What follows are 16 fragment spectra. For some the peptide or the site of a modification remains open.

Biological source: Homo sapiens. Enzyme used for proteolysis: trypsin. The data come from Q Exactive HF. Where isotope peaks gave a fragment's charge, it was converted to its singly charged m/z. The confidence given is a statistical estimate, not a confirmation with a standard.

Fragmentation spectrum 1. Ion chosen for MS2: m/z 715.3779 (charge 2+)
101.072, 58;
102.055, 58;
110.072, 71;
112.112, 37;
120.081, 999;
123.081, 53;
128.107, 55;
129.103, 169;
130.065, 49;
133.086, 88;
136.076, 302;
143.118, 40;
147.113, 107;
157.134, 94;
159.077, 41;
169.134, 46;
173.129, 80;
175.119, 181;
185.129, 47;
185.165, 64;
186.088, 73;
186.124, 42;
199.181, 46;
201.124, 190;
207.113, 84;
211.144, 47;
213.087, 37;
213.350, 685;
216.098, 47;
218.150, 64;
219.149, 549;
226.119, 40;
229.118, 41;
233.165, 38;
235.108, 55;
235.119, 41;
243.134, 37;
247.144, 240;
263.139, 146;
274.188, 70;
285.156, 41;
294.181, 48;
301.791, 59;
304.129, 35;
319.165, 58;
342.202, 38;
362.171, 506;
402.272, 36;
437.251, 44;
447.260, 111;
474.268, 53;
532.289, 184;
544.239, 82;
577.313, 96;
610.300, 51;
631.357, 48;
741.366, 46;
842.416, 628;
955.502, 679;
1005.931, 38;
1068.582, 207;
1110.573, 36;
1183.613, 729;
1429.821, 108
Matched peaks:
- y1 +R, 175.12
- y2 +V, 274.19
- y3 +Y, 437.25
- y5 +NW[Trp->Kynurenin], 741.37
- y6 +T, 842.42
- y7 +L, 955.50
- y8 +I, 1068.58
- y9 +D, 1183.61
- b2 +FV, 247.14
- b3 +D, 362.17
- y4-NH3, 610.30
- a2, 219.15
- internal DI-CO, 201.12
- internal TN, 216.10
- internal DI, 229.12
- internal YV, 263.14
- internal DIL, 342.20
- imm(F), 120.08
- imm(Y), 136.08
Best candidate: FVDILTNW[Trp->Kynurenin]YVR
Confidence: 90%
Precursor mass error: +0.8 ppm; Share of listed intensity explained: 62%

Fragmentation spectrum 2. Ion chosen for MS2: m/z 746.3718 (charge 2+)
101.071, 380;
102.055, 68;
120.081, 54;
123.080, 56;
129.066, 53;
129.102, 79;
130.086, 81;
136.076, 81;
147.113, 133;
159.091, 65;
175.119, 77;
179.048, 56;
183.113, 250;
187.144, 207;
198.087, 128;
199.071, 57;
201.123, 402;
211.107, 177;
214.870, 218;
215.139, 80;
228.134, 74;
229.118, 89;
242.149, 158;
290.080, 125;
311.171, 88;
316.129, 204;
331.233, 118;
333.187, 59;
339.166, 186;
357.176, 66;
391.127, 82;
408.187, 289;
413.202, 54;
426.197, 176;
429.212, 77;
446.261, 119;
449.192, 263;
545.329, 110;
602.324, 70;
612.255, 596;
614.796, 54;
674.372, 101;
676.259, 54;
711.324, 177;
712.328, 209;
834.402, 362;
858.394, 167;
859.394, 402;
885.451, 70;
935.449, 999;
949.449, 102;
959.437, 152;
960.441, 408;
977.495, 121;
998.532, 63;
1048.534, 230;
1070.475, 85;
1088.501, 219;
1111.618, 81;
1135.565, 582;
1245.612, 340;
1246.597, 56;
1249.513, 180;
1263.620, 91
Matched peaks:
- y1 +K, 147.11
- y3 +AL, 331.23
- y4 +D, 446.26
- y5 +V, 545.33
- y6 +E, 674.37
- y7 +C[Carbamidomethyl], 834.40
- y8 +T, 935.45
- y9 +L, 1048.53
- y10 +S, 1135.57
- y11 +Q, 1263.62
- b2 +Q[Deamidated]V, 229.12
- b3 +Q, 357.18
- y1-H2O, 129.10
- y1-NH3, 130.09
- y11-H2O, 1245.61
- y11-NH3, 1246.60
- b2-H2O, 211.11
- b3-H2O, 339.17
- b4-H2O, 426.20
- a1, 102.06
- a2, 201.12
- internal LT-CO, 187.14
- internal LT, 215.14
- internal VQ, 228.13
- internal C[Carbamidomethyl]E, 290.08
- internal TC[Carbamidomethyl]E, 391.13
- imm(Q), 101.07
Best candidate: Q[Deamidated]VQSLTC[Carbamidomethyl]EVDALK
Confidence: 99%
Precursor mass error: +0.3 ppm; Share of listed intensity explained: 50%

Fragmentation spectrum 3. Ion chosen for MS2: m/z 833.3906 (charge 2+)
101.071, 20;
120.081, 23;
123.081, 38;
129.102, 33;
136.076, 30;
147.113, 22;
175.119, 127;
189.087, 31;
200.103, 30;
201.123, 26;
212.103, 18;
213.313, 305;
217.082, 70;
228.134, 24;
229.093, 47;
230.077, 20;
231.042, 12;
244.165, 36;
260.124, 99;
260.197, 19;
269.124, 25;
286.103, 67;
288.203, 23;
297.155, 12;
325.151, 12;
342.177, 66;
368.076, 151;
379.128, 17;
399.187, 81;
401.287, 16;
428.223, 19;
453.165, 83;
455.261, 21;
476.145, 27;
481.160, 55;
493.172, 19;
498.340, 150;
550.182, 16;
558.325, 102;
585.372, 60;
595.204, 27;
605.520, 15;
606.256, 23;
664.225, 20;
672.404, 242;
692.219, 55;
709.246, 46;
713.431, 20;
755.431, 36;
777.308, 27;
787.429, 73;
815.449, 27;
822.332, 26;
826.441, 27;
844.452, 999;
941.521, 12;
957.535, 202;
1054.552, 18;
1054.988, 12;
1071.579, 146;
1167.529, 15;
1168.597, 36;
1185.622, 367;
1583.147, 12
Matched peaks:
- y1 +R, 175.12
- y2 +I, 288.20
- y3 +L, 401.29
- y4 +P, 498.34
- y5 +S, 585.37
- y6 +S, 672.40
- y7 +D, 787.43
- y8 +G, 844.45
- y9 +I, 957.54
- y10 +N, 1071.58
- y11 +N, 1185.62
- b2 +SE, 217.08
- b3 +C[Trioxidation], 368.08
- b4 +L, 481.16
- b5 +N, 595.20
- b6 +N, 709.25
- b7 +I, 822.33
- y8-H2O, 826.44
- y10-NH3, 1054.55
- y11-NH3, 1168.60
- b6-NH3, 692.22
- a2, 189.09
- a4, 453.17
- internal LN, 228.13
- internal NN, 229.09
- internal LNN, 342.18
- internal C[Trioxidation]LN, 379.13
- internal LNNI, 455.26
- internal C[Trioxidation]LNN, 493.17
Best candidate: SEC[Trioxidation]LNNIGDSSPLIR
Confidence: 90%
Precursor mass error: -0.6 ppm; Share of listed intensity explained: 71%

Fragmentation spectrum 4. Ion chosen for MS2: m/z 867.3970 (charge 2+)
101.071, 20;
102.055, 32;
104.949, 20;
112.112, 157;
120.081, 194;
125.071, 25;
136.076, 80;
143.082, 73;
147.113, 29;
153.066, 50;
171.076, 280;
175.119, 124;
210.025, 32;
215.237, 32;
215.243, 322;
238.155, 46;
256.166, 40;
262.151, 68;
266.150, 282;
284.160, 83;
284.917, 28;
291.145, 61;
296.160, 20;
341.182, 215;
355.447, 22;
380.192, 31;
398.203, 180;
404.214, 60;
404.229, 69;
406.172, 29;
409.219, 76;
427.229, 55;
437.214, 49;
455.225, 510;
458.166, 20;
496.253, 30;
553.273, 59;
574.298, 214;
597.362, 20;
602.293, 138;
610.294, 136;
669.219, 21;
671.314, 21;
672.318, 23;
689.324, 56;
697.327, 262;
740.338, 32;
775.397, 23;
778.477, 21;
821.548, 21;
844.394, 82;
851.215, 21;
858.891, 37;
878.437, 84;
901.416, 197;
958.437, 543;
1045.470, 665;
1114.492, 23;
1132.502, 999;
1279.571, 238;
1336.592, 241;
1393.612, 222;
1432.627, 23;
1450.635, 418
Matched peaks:
- y1 +R, 175.12
- y2 +S, 262.15
- y3 +F, 409.22
- y4 +S, 496.25
- y5 +G, 553.27
- y6 +G, 610.29
- y7 +S, 697.33
- y8 +F, 844.39
- y9 +G, 901.42
- y10 +G, 958.44
- y11 +S, 1045.47
- y12 +S, 1132.50
- y13 +F, 1279.57
- y14 +G, 1336.59
- y15 +G, 1393.61
- y16 +G, 1450.64
- b2 +[Delta:H(2)C(2)]-GS, 171.08
- b3 +L, 284.16
- b4 +G, 341.18
- b5 +G, 398.20
- b6 +G, 455.23
- b7 +F, 602.29
- b8 +S, 689.32
- y12-H2O, 1114.49
- y16-H2O, 1432.63
- b2-H2O, 153.07
- b3-H2O, 266.15
- b5-H2O, 380.19
- b6-H2O, 437.21
- b8-H2O, 671.31
- a2, 143.08
- a3, 256.17
- a6, 427.23
- a7, 574.30
- prec-NH3 2+, 858.89
- imm(F), 120.08
Best candidate: [Delta:H(2)C(2)]-GSLGGGFSSGGFSGGSFSR
Confidence: 90%
Precursor mass error: -0.6 ppm; Share of listed intensity explained: 83%

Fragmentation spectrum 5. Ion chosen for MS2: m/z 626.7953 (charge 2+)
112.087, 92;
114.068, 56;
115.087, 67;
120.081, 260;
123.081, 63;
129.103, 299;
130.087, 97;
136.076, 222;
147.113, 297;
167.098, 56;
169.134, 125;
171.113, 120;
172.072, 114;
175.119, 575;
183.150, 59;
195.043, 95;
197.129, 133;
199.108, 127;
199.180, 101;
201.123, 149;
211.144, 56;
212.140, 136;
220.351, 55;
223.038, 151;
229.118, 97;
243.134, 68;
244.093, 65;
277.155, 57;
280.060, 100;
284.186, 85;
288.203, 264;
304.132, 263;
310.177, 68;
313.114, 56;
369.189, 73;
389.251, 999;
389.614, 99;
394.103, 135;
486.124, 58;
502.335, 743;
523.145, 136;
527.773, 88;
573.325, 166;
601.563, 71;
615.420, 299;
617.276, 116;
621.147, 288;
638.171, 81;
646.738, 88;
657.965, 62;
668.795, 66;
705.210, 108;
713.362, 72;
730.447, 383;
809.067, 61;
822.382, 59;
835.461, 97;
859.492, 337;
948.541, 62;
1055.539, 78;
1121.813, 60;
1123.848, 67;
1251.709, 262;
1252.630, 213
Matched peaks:
- y1 +R, 175.12
- y2 +L, 288.20
- y3 +T, 389.25
- y4 +I, 502.34
- y5 +I, 615.42
- y6 +D, 730.45
- y7 +E, 859.49
- b2 +C[Trioxidation]A, 223.04
- b3 +G, 280.06
- b4 +N, 394.10
- b5 +E, 523.15
- b6 +D, 638.17
- b6-NH3, 621.15
- a2, 195.04
- internal GN, 172.07
- internal DI-CO, 201.12
- internal DI, 229.12
- internal NE, 244.09
- imm(R-NH3), 112.09
Best candidate: C[Trioxidation]AGNEDIITLR
Confidence: 85%
Precursor mass error: -0.4 ppm; Share of listed intensity explained: 51%

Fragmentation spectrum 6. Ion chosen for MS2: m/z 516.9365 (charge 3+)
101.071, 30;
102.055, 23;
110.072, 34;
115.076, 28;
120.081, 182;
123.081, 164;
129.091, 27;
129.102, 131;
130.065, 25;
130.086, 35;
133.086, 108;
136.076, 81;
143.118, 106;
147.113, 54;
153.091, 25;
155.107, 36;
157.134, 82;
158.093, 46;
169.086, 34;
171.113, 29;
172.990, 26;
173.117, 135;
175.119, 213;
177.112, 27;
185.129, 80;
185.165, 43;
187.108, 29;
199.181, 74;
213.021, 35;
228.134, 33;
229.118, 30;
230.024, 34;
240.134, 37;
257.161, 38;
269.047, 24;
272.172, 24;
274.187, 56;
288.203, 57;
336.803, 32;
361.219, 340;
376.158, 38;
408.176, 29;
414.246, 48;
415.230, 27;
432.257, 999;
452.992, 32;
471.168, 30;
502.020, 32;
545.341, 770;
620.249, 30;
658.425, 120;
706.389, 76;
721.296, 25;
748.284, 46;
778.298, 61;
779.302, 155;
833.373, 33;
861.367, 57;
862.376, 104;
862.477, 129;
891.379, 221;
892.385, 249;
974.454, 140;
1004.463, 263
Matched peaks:
- y1 +R, 175.12
- y2 +V, 274.19
- y3 +S, 361.22
- y4 +A, 432.26
- y5 +L, 545.34
- y6 +L, 658.43
- b2 +LA, 185.13
- b7, 778.30
- b8 +L, 891.38
- b9 +L, 1004.46
- y1-NH3, 158.09
- y2-NH3, 257.16
- y4-H2O, 414.25
- y4-NH3, 415.23
- a2, 157.13
- internal VS, 187.11
- internal QV, 228.13
- imm(Q), 101.07
- b8 13C, 892.39
Best candidate: LAQVSPELLLASVR with an iron(III) ion in place of three protons (+52.911 Da) (unlocalised)
Confidence: 90%

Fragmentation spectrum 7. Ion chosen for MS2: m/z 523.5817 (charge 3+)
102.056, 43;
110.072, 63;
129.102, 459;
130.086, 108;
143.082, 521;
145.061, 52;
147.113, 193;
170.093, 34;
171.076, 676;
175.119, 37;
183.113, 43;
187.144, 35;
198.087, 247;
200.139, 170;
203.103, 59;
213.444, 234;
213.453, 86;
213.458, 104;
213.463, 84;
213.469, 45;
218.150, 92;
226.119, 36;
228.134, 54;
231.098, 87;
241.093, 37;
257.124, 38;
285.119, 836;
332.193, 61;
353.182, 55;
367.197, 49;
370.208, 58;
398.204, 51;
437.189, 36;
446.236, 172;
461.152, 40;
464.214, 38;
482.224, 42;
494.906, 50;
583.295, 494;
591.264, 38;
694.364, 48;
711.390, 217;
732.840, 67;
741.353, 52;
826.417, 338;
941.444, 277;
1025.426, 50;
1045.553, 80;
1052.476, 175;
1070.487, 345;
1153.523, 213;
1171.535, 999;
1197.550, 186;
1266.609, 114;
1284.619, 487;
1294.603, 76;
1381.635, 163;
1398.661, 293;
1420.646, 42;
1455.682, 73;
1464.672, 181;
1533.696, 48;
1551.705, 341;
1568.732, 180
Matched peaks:
- y1 +K, 147.11
- y2 +A, 218.15
- y3 +N, 332.19
- y4 +N, 446.24
- y5 +H, 583.30
- y6 +K, 711.39
- y7 +D, 826.42
- y8 +D, 941.44
- y9 +E, 1070.49
- y10 +T, 1171.54
- y11 +L, 1284.62
- y12 +N, 1398.66
- y13 +G, 1455.68
- b2 +[Delta:H(2)C(2)]-SG, 171.08
- b3 +N, 285.12
- b4 +L, 398.20
- y1-H2O, 129.10
- y1-NH3, 130.09
- y2-H2O, 200.14
- y6-NH3, 694.36
- y9-H2O, 1052.48
- y10-H2O, 1153.52
- y11-H2O, 1266.61
- y12-NH3, 1381.64
- b5-NH3, 482.22
- a2, 143.08
- a3, 257.12
- a4, 370.21
- prec, 1568.73
- internal TE-CO, 203.10
- internal NL, 228.13
- internal TE, 231.10
- internal HNNA, 437.19
- internal TEDD, 461.15
- imm(E), 102.06
- imm(H), 110.07
Best candidate: [Delta:H(2)C(2)]-SGNLTEDDKHNNAK
Confidence: 70%

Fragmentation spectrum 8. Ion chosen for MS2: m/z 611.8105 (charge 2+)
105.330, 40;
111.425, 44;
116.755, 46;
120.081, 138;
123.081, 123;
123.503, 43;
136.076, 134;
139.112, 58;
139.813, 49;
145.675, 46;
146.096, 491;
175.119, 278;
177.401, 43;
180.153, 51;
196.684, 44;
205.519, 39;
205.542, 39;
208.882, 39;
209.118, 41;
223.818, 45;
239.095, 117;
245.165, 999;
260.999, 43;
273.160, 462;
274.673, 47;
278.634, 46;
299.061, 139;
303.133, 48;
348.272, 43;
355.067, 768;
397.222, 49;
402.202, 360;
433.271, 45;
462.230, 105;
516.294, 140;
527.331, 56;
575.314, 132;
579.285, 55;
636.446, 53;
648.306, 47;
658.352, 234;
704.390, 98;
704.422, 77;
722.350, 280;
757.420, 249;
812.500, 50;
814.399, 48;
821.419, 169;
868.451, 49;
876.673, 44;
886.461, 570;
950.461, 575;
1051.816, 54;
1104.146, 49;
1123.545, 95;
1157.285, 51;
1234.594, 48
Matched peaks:
- y1 +R, 175.12
- y4 +ATD, 462.23
- y5 +L, 575.31
- y6 +M[Oxidation], 722.35
- y7 +V, 821.42
- y8 +E, 950.46
- b2 +[Delta:H(2)C(2)]-VF, 273.16
- b3 +E, 402.20
- b5 +VM[Oxidation], 648.31
- y6-CH4SO, 658.35
- y7-CH4SO, 757.42
- y8-CH4SO, 886.46
- a2, 245.17
- imm(F), 120.08
Best candidate: [Delta:H(2)C(2)]-VFEVM[Oxidation]LATDR
Confidence: 65%

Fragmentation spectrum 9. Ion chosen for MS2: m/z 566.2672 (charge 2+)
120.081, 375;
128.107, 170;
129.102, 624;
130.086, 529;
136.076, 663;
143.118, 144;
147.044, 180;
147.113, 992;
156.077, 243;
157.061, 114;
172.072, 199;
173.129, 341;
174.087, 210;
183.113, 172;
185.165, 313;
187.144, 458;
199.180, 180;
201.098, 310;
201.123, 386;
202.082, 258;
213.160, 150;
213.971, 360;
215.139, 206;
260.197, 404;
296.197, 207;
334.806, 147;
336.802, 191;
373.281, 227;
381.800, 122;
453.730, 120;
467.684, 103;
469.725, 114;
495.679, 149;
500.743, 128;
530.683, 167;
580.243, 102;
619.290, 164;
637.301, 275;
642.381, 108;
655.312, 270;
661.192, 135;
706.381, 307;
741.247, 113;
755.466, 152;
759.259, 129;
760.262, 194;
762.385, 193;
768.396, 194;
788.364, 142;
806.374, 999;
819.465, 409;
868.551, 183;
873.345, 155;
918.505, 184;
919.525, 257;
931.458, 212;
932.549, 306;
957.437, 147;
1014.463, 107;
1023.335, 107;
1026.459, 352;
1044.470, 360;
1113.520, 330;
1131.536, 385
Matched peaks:
- y1 +K, 147.11
- y2 +L, 260.20
- y3 +L, 373.28
- b2 +NS, 202.08
- b6, 759.26
- y1-H2O, 129.10
- y1-NH3, 130.09
- b6-H2O, 741.25
- a2, 174.09
- imm(Y), 136.08
Best candidate: NSYLEVLLK with an iron(III) ion in place of three protons (+52.911 Da) (unlocalised)
Confidence: 90%

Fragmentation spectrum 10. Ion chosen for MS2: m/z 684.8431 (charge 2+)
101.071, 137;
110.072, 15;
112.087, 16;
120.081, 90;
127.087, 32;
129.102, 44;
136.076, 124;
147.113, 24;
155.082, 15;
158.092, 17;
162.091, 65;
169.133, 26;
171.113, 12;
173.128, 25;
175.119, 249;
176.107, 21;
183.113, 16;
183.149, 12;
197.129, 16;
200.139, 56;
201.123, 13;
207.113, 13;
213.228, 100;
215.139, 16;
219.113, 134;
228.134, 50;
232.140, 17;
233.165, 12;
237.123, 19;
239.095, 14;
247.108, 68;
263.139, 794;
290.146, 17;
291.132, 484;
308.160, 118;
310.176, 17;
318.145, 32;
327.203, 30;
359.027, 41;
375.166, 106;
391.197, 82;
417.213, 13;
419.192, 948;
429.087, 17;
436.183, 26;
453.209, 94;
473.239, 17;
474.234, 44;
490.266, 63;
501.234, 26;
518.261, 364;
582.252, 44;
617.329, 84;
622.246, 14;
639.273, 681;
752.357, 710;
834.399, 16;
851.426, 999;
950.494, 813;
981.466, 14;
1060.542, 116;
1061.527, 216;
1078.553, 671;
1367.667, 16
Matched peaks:
- y1 +R, 175.12
- y2 +D, 290.15
- y3 +Y, 453.21
- y4 +E, 582.25
- y5 +G, 639.27
- y6 +L, 752.36
- y7 +V, 851.43
- y8 +V, 950.49
- y9 +Q, 1078.55
- b2 +[Delta:H(2)C(2)]-TY, 291.13
- b3 +Q, 419.19
- b4 +V, 518.26
- b5 +V, 617.33
- y1-NH3, 158.09
- y3-NH3, 436.18
- y5-NH3, 622.25
- y7-NH3, 834.40
- y7-H2O 2+, 417.21
- y9-H2O, 1060.54
- b4-NH3, 501.23
- b9-H2O, 1061.53
- a2, 263.14
- a3, 391.20
- a4, 490.27
- internal LG, 171.11
- internal QV-CO, 200.14
- internal QV, 228.13
- internal QVV, 327.20
- imm(Q), 101.07
- imm(R-NH3), 112.09
- imm(Y), 136.08
Best candidate: [Delta:H(2)C(2)]-TYQVVLGEYDR
Confidence: 80%

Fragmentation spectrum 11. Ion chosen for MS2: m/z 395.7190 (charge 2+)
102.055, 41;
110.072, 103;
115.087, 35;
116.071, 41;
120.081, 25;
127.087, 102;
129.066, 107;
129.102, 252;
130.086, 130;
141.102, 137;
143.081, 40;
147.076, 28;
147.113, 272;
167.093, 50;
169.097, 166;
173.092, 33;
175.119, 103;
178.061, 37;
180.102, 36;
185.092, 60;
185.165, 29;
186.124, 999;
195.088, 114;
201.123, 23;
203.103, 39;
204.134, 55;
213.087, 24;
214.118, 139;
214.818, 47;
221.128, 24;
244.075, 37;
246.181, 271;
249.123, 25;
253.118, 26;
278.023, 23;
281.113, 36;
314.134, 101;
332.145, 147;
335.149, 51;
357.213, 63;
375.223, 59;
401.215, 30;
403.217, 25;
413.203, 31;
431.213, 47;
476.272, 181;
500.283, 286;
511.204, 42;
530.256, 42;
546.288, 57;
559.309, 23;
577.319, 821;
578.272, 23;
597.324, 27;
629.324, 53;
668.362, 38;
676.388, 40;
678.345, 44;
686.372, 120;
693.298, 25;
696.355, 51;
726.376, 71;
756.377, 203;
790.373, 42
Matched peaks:
- y1 +K, 147.11
- y2 +V, 246.18
- y3 +E, 375.22
- y4 +T, 476.27
- y5 +T, 577.32
- y6 +V, 676.39
- b2 +NV, 214.12
- y1-H2O, 129.10
- y1-NH3, 130.09
- y3-H2O, 357.21
- y5-H2O, 559.31
- a2, 186.12
- internal TT-H2O, 185.09
- internal VT, 201.12
- internal TT, 203.10
- internal TTE-H2O, 314.13
- internal TTE, 332.15
- internal VTTE, 431.21
- imm(E), 102.06
Best candidate: NVTTEVK
Confidence: 99%
Precursor mass error: +0.3 ppm; Share of listed intensity explained: 57%

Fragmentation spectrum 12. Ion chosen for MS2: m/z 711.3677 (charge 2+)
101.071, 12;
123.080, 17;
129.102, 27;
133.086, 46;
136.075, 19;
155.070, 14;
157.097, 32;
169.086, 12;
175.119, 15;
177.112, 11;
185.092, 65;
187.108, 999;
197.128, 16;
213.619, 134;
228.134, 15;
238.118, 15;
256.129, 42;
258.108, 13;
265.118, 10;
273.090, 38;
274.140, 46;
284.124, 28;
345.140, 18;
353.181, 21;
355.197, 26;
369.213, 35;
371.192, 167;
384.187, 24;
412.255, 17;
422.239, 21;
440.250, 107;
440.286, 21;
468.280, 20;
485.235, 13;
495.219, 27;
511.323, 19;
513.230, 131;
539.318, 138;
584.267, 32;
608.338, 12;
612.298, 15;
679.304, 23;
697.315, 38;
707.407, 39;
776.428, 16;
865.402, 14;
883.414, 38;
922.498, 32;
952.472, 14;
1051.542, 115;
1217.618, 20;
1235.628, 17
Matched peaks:
- y2 +PA, 187.11
- y3 +S, 274.14
- y4 +P, 371.19
- y9, 883.41
- b2 +VP, 197.13
- b4 +SA, 355.20
- b5 +L, 468.28
- b6 +A, 539.32
- b8 +PA, 707.41
- b10 +SQ, 922.50
- b11 +E, 1051.54
- b13 +PS, 1235.63
- y3-H2O, 256.13
- y4-H2O, 353.18
- y7-H2O, 697.32
- y9-H2O, 865.40
- b9-H2O, 776.43
- b13-H2O, 1217.62
- a5, 440.29
- a6, 511.32
- internal PS-CO, 157.10
- internal PS, 185.09
- internal QE, 258.11
- internal SQE, 345.14
- internal PSAL, 369.21
- internal PASQ, 384.19
- internal PSALA, 440.25
- internal PASQE, 513.23
- imm(Q), 101.07
Best candidate: VPSALAPASQEPSPA
Confidence: 99%
Precursor mass error: +0.7 ppm; Share of listed intensity explained: 80%

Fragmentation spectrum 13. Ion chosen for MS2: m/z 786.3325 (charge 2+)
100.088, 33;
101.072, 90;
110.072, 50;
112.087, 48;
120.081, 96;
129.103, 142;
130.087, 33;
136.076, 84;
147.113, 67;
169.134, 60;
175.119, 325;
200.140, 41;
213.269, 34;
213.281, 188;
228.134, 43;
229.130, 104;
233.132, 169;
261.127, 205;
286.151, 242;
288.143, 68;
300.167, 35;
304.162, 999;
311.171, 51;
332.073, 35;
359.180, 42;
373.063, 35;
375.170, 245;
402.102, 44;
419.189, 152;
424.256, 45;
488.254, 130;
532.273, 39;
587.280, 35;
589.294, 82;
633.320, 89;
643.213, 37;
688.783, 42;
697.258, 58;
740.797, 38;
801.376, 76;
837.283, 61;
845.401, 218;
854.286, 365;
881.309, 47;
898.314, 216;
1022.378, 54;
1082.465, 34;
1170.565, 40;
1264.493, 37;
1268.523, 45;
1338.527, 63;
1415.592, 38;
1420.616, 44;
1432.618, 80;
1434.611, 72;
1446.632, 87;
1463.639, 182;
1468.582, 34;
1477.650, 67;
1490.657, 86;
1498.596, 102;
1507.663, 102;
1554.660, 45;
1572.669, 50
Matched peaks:
- y1 +R, 175.12
- y2 +E, 304.16
- y3 +D, 419.19
- y4 +I, 532.27
- y5 +T, 633.32
- y7 +PD[Cation:Fe], 898.31
- b2 +M[Oxidation]I, 261.13
- b3 +N, 375.17
- b4 +L, 488.25
- y2-H2O, 286.15
- b3-CH4SO, 311.17
- b4-CH4SO, 424.26
- b9-H2O, 1022.38
- a2, 233.13
- internal IN-CO, 200.14
- internal IN, 228.13
- imm(R-NH3), 112.09
Best candidate: M[Oxidation]INLSVPDTIDER + an iron(III) ion in place of three protons (+52.911 Da) (site open)
Confidence: 90%

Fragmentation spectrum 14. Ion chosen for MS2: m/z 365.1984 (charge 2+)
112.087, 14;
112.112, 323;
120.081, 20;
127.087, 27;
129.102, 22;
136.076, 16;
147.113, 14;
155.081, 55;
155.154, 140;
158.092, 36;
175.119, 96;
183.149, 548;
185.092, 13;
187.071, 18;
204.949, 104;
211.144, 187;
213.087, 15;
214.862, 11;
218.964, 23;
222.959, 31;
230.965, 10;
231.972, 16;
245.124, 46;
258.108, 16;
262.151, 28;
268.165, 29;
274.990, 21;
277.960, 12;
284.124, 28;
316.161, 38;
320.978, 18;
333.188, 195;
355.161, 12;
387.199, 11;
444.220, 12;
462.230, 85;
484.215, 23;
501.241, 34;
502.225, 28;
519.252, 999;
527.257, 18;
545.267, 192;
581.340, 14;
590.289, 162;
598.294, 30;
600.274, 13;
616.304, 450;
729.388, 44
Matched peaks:
- y1 +R, 175.12
- y2 +S, 262.15
- y3 +A, 333.19
- y4 +E, 462.23
- y5 +G, 519.25
- y6 +A, 590.29
- b2 +[Delta:H(2)C(2)]-IA, 211.14
- b3 +G, 268.17
- y1-NH3, 158.09
- y2-NH3, 245.12
- y3-NH3, 316.16
- y4-H2O, 444.22
- y5-H2O, 501.24
- y5-NH3, 502.23
- a1, 112.11
- a2, 183.15
- prec, 729.39
- internal GE, 187.07
- internal AGE, 258.11
- imm(R-NH3), 112.09
Best candidate: [Delta:H(2)C(2)]-IAGEASR
Confidence: 45%

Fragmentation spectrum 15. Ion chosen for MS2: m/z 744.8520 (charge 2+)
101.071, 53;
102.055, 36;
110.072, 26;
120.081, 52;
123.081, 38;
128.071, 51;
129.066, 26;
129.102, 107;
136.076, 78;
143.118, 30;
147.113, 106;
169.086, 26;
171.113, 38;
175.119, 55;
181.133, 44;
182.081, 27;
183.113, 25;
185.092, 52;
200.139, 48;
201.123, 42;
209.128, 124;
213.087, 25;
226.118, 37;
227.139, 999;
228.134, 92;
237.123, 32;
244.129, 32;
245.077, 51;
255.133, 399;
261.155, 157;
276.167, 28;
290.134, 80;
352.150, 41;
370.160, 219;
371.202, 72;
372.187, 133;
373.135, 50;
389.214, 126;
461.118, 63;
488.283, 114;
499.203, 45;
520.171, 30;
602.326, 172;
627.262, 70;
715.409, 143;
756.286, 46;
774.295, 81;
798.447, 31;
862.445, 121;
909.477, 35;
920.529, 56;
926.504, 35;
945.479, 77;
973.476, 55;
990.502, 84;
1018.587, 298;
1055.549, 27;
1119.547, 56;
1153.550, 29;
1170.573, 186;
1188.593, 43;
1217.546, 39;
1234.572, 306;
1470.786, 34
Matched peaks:
- y1 +K, 147.11
- y2 +N, 261.16
- y3 +Q, 389.21
- y4 +V, 488.28
- y5 +N, 602.33
- y6 +L, 715.41
- y7 +M[Oxidation], 862.45
- y8 +Q, 990.50
- y9 +E, 1119.55
- y10 +D, 1234.57
- b2 +[Delta:H(2)C(2)]-EV, 255.13
- b3 +D, 370.16
- b4 +E, 499.20
- b5 +Q, 627.26
- b6 +M[Oxidation], 774.30
- y1-H2O, 129.10
- y2-NH3, 244.13
- y3-H2O, 371.20
- y3-NH3, 372.19
- y7-CH4SO, 798.45
- y8-CH4SO, 926.50
- y8-NH3, 973.48
- y9-CH4SO, 1055.55
- y10-CH4SO, 1170.57
- y10-NH3, 1217.55
- b2-H2O, 237.12
- b3-H2O, 352.15
- b6-H2O, 756.29
- a1, 128.07
- a2, 227.14
- internal LN-CO, 200.14
- internal LN, 228.13
- internal DE, 245.08
- internal DEQ, 373.14
- internal DEQM[Oxidation], 520.17
- imm(Q), 101.07
- imm(E), 102.06
Best candidate: [Delta:H(2)C(2)]-EVDEQM[Oxidation]LNVQNK
Confidence: 85%
Precursor mass error: -2.1 ppm; Share of listed intensity explained: 75%

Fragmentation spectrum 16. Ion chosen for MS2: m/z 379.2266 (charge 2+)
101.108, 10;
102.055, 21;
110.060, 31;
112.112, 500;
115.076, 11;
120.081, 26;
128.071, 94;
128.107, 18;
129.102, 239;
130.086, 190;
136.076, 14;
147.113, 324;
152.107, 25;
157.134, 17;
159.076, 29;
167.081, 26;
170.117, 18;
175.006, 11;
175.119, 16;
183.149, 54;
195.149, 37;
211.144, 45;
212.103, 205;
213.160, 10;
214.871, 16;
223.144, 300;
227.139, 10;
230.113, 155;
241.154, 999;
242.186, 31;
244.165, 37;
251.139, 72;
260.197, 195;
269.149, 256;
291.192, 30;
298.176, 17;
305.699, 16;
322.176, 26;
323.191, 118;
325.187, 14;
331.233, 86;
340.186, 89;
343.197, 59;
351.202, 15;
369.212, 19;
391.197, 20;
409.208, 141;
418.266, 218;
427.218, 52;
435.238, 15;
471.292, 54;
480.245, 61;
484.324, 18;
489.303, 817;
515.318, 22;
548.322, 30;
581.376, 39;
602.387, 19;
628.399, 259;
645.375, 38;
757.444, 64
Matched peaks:
- y1 +K, 147.11
- y2 +L, 260.20
- y3 +A, 331.23
- y4 +S, 418.27
- y5 +A, 489.30
- y6 +L, 602.39
- b2 +[Delta:H(2)C(2)]-EL, 269.15
- b3 +A, 340.19
- b4 +S, 427.22
- y1-H2O, 129.10
- y1-NH3, 130.09
- y2-H2O, 242.19
- y5-H2O, 471.29
- b2-H2O, 251.14
- b3-H2O, 322.18
- b4-H2O, 409.21
- b5-H2O, 480.25
- a1, 128.07
- a2, 241.15
- prec, 757.44
- internal AS, 159.08
- internal ASA-H2O, 212.10
- internal ASA, 230.11
- internal LASA, 343.20
- imm(K), 101.11
- imm(E), 102.06
Best candidate: [Delta:H(2)C(2)]-ELASALK
Confidence: 85%
Precursor mass error: +0.6 ppm; Share of listed intensity explained: 70%